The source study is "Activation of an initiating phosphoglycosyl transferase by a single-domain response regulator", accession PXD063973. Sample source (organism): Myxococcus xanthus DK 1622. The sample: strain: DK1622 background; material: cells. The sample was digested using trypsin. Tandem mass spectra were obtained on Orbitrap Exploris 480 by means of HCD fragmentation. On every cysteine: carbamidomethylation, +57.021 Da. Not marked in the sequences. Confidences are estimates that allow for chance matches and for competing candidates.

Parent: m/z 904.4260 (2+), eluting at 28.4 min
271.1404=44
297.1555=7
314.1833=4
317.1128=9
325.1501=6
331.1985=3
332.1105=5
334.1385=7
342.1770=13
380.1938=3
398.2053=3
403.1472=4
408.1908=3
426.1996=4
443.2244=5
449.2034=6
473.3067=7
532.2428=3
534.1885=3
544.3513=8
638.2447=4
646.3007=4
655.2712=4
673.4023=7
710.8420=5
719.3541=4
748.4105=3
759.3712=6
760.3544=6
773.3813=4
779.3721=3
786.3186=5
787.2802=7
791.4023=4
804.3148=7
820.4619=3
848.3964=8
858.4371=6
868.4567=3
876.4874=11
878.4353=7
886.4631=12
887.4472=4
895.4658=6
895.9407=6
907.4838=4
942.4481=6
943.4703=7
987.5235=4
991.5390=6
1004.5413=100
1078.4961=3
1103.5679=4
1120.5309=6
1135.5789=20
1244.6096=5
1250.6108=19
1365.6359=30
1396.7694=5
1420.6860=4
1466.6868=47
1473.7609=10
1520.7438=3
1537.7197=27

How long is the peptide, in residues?
Residues: 17.

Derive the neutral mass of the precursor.
A neutral mass of 1806.837 Da follows from (m/z − 1.00728) × 2.

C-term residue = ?
K = lysine.

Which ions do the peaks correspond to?
| m/z | ion |
|---|---|
| 473.31 | y4 |
| 544.35 | y5 +A |
| 820.46 | y7 +FE |
| 907.48 | y8 +S |
| 1004.54 | y9 +P |
| 1135.58 | y10 +M |
| 1250.61 | y11 +D |
| 1365.64 | y12 +D |
| 1466.69 | y13 +T |
| 1537.72 | y14 +A |
| 271.14 | b3 +GNV |
| 342.18 | b4 +A |
| 443.22 | b5 +T |
| 804.31 | b8 +DDM |
| 987.52 | y9-NH3 |
| 760.35 | y14-H2O^2 |
| 325.15 | b4-NH3 |
| 426.20 | b5-NH3 |
| 655.27 | b7-H2O |
| 786.32 | b8-H2O |
| 314.18 | a4 |
| 332.11 | int TDD |
| 403.15 | int ATDD |
| 532.24 | int PSFEA |

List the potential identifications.
GNVATDDMPSFEANLVK
Certainty: 0.99
Next best: n/a

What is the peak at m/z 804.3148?
You are looking at b8 at m/z 804.3148, which corresponds to the first 8 residues (GNVATDDM), charge 1+.

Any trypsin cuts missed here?
None present.

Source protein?
RNA polymerase sigma-54 factor (rpoN, Q1DDF1), residues 125 to 141.

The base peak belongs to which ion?
m/z 1004.5413 = y9; the last 9 residues (PSFEANLVK), charge 1+.